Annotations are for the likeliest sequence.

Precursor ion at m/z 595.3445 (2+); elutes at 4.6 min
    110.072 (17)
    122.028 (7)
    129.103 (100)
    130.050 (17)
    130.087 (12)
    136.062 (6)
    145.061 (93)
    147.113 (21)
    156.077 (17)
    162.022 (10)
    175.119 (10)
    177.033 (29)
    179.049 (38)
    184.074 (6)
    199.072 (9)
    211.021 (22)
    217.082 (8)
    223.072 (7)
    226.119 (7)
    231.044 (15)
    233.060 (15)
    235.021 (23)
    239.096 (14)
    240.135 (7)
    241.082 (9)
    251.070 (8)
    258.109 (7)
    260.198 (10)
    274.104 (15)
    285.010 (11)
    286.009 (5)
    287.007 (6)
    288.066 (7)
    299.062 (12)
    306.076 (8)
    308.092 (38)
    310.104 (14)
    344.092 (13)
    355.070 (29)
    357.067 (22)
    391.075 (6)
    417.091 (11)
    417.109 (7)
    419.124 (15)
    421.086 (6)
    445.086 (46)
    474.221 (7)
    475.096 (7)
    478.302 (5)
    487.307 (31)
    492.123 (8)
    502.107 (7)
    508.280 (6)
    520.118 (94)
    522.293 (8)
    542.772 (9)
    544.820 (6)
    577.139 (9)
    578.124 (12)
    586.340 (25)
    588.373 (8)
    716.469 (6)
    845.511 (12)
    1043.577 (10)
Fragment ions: y1-H2O 129.10, y1-NH3 130.09, y1 147.11, b2-H2O 199.07, b2 217.08, y2 260.20, b4 474.22, y8-H2O++ 478.30, y8++ 487.31, b9++ 522.29, y9++ 544.82, precursor-H2O++ 586.34, y5 588.37, y6 716.47, y7 845.51, b9 1043.58
Potential peptides:
1. TDKEKAEKLK	confident
Modifications: none
Chemical formula: C51H92N14O18
Calculated monoisotopic mass: 1188.6714 Da
Precursor mass error: +2.6 ppm
Intensity explained: 26%
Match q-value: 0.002
Protein's organism: Mus musculus

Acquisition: Species: Mus musculus. Peptidome map of seven metabolically active mouse tissues (liver, muscle, ileum, brain, pancreas, epididymal and subcutaneous fat) from four diabetes-research mouse groups: leptin receptor-deficient db/db versus db/+ on C57BL/KS, and C57BL/6J on low-fat versus high-fat diet, with 12 animals per group. The data were used to train a machine learning model that ranks candidate bioactive peptides, some of which were then tested for function. Sample conditions: material: liver; strain: C57BL/KS; genotype: Lepr db/+; health: lean control; time: age 15 weeks. The peptides were not produced by a protease digestion step. Precursor fragmentation: HCD.